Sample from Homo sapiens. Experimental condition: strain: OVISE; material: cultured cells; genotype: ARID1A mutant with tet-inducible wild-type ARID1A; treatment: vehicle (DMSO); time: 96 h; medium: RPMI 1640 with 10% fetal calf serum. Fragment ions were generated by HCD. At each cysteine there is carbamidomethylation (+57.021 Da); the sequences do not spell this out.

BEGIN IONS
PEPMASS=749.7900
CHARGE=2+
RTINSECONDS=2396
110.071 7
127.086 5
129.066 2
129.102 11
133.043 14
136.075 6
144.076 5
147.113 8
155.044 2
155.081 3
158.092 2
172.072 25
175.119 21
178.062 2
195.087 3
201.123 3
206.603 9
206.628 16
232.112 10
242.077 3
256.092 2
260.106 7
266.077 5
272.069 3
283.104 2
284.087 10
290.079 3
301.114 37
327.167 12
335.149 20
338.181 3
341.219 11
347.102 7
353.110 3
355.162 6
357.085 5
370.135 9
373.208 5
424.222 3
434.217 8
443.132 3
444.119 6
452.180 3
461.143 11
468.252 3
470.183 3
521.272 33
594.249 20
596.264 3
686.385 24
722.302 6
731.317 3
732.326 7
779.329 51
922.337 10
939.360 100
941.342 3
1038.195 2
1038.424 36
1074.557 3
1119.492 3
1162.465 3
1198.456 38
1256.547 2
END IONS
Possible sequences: {"NGECVCGQCVCR": "very strong"}
Molecular formula: C54H91N21O21S4; Error: +4.9 ppm; Bonds covered: 10 of 11; Protein: Integrin beta-1 (ITGB1, P05556)
Annotation:
y7	939.360
y6	779.329
y9	1198.456
b3	301.114
y8	1038.424
b2	172.072
y1	175.119
y2	335.149
y4	594.249
imm(C(cam))	133.043
b4	461.143
b3-NH3	284.087
int(CV-CO)	232.112
y7-NH3	922.337
y3	434.217
int(CV)	260.106
int(GEC)	347.102
y5	722.302
b4-NH3	444.119
a2	144.076
int(EC-H2O)	272.069
b4-H2O	443.132
y7++	470.183
int(EC)	290.079
b2-NH3	155.044
b3-H2O	283.104
y1-NH3	158.092